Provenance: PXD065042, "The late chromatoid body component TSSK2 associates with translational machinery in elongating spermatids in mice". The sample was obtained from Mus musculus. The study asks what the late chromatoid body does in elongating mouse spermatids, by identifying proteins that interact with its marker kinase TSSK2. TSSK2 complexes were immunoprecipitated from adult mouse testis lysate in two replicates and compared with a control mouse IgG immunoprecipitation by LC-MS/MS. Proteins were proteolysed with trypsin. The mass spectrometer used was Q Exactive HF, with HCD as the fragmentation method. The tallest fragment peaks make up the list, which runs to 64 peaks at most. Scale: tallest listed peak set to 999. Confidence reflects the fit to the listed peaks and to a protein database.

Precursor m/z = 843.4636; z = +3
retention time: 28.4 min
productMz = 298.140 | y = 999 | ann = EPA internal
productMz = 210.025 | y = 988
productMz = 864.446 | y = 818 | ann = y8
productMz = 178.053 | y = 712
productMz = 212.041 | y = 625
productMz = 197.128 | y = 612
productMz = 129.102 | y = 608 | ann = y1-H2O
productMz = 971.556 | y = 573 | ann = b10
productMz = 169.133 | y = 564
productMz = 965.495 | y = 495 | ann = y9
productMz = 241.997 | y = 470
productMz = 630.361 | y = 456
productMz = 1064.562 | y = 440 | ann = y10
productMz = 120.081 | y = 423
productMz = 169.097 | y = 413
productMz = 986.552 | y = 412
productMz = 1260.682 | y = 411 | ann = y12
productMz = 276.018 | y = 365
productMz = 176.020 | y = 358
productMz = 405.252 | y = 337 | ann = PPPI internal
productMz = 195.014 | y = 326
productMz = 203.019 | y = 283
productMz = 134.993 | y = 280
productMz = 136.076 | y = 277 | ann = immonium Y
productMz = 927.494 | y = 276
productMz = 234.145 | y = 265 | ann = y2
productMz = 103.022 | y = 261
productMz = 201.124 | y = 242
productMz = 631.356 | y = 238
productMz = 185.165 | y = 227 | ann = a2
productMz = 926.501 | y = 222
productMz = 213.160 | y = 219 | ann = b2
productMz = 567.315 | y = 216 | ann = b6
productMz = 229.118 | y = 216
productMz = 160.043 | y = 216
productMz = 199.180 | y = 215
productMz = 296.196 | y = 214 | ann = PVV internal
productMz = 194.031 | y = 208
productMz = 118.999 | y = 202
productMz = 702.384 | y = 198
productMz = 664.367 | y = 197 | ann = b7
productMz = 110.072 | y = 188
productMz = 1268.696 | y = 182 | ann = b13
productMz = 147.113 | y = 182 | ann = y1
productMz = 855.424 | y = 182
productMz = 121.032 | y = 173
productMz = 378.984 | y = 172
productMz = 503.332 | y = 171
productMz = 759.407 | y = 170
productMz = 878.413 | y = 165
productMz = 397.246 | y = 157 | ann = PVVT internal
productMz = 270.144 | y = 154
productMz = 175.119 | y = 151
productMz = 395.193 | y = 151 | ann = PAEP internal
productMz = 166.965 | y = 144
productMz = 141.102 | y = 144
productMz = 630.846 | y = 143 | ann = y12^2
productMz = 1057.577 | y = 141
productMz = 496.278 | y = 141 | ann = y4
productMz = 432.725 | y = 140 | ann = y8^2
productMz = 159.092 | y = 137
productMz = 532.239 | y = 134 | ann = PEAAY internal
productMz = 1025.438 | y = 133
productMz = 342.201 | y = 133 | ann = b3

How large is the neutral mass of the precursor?
That works out to 2527.369 Da: (m/z − 1.00728) × 3.

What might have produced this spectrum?
VLEPAGPPPIPAEPVVTPEAAYVSK
Confidence: 99%
Also possible: none close

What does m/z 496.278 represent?
The peak at m/z 496.278 comes from y4, that is, the last 4 residues (YVSK), charge 1+.

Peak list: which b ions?
b2, b3, b6, b7, b10 and b13.

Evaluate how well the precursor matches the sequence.
The deviation from the calculated m/z of 843.4597 is +4.6 ppm.

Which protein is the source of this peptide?
Adenosine deaminase domain-containing protein 1 (Adad1, Q5SUE7), residues 214 to 238.